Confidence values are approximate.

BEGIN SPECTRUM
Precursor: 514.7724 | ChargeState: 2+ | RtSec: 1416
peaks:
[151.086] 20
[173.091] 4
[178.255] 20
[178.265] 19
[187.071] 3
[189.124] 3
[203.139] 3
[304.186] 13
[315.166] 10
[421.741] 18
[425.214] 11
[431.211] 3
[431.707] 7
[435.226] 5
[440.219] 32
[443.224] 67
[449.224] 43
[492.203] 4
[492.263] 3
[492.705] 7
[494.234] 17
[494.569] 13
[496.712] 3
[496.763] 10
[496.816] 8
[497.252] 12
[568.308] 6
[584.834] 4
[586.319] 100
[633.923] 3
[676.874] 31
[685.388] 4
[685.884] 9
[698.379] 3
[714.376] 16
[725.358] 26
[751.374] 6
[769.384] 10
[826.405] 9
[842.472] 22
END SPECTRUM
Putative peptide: DAKQGPVKDA
Conf.: 90%
Calculated mass: 1027.5298 Da
Cleavages seen: 3 of 9
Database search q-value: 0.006
Protein match: Calpain-7 (CAPN7, Q9Y6W3)
Protein positions: 554-563
Taxon: Homo sapiens
Peak annotations:
- b2, 187.071
- b3, 315.166
- y8++, 421.741
- b4-H2O, 425.214
- b4, 443.224
- y6-H2O, 568.308
- y6, 586.319
- y7, 714.376
- y8, 842.472

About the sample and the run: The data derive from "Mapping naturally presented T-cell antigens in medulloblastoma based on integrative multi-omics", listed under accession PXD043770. Sample: Homo sapiens. The experiment did not involve protease digestion of the sample. Fragmentation: CID; instrument: Orbitrap Fusion Lumos.